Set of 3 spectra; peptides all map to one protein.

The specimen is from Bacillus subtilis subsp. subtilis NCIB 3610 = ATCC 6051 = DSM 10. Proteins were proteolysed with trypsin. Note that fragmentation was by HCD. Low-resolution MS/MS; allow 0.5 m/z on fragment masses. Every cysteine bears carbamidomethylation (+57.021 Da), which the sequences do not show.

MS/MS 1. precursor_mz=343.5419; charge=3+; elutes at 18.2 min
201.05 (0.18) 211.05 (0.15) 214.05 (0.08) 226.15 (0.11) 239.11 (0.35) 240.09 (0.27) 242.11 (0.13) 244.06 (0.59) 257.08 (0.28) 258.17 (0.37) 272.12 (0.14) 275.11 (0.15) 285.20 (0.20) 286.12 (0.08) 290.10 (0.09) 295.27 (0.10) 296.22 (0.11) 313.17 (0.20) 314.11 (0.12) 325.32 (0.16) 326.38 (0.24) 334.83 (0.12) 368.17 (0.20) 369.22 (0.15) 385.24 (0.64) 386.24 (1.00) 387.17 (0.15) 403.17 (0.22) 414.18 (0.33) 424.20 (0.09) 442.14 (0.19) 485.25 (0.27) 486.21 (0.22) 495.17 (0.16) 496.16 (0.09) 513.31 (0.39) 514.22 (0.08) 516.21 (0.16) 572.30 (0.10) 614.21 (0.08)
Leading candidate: KIAEAIQQK
Match confidence: very strong, 99%
Alternatives: none in contention
Assigned peaks: 275.11 y(2), 403.17 y(3), 516.21 y(4), 242.11 b(2), 313.17 b(3), 513.31 b(5), 424.20 b(4)-18, 285.20 a(3), 257.08 b(5)(2+) or y(2)-18, 385.24 y(3)-18 or y(7)-18(2+), 514.22 b(5) isotope

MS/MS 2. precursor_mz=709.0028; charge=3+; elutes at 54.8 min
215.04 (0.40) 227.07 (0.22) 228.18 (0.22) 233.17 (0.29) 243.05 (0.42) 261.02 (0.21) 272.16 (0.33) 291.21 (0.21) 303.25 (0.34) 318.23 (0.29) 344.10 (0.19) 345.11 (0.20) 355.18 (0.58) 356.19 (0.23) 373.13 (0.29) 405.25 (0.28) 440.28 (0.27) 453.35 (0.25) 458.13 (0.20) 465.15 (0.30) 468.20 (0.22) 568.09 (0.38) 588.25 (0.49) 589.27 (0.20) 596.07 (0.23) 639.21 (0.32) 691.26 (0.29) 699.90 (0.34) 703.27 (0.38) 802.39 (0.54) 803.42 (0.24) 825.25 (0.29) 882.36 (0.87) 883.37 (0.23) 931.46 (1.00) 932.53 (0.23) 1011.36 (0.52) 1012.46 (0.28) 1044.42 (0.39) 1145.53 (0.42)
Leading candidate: GASSAFLGYFIEGGEAYNSGK
Match confidence: very strong, 99%
Alternatives: none in contention
Assigned peaks: 291.21 y(3), 405.25 y(4), 568.09 y(5), 639.21 y(6), 825.25 y(8), 882.36 y(9), 1011.36 y(10), 261.02 b(6)(2+), 691.26 b(8), 703.27 precursor-18(3+), 883.37 y(9) isotope, 1012.46 y(10) isotope

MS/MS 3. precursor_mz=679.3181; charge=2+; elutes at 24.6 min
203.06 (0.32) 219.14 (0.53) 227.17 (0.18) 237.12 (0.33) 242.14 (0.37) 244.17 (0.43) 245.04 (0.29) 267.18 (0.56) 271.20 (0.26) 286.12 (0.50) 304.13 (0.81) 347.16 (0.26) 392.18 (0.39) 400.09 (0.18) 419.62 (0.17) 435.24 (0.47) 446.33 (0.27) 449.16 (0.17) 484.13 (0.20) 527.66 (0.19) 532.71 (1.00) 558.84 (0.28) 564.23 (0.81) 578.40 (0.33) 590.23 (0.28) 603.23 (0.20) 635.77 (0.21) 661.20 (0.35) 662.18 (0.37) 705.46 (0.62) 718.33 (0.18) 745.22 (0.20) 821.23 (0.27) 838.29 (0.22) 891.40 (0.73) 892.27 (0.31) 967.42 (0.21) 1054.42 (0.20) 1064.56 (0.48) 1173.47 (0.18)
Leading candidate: SDTYWDKDTVK
Match confidence: very strong, 99%
Alternatives: none in contention
Assigned peaks: 347.16 y(3), 590.23 y(5), 705.46 y(6), 891.40 y(7), 446.33 y(7)(2+), 1054.42 y(8), 527.66 y(8)(2+), 578.40 y(9)(2+), 635.77 y(10)(2+), 203.06 b(2), 304.13 b(3), 286.12 b(3)-18, 449.16 b(4)-18, 892.27 y(7) isotope

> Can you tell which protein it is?
Dipeptide-binding protein DppE (dppE, P26906).

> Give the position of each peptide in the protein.
GASSAFLGYFIEGGEAYNSGK (138-158), SDTYWDKDTVK (237-247), KIAEAIQQK (402-410).

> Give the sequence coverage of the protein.
A total of 41 of 543 residues (8%).